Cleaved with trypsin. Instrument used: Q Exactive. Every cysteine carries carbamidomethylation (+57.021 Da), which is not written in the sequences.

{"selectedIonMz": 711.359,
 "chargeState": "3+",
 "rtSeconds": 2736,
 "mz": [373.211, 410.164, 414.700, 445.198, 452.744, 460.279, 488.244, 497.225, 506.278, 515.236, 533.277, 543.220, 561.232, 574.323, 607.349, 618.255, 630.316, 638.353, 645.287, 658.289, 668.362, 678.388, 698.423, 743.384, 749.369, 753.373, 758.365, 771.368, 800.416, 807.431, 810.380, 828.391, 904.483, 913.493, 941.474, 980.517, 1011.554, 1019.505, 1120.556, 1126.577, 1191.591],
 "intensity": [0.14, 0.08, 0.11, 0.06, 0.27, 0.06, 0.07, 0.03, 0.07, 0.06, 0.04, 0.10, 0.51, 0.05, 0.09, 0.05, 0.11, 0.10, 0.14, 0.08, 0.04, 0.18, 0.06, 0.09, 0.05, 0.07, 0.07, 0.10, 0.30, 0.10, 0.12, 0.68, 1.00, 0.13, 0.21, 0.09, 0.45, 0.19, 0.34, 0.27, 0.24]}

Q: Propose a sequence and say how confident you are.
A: PGGSFDPLGLATDPEAFAELK (99%)

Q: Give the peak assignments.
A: 460.279 is y4, 607.349 is y5, 678.388 is y6, 807.431 is y7, 904.483 is y8, 452.744 is y8(2+), 1019.505 is y9, 1120.556 is y10, 1191.591 is y11, 561.232 is b6, 658.289 is b7, 771.368 is b8, 828.391 is b9, 941.474 is b10, 543.220 is b6-H2O, 810.380 is b9-H2O, 645.287 is int. PEAFAE

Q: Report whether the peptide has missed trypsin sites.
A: No missed sites.

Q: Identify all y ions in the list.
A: y4, y5, y6, y7, y8, y9, y10 and y11.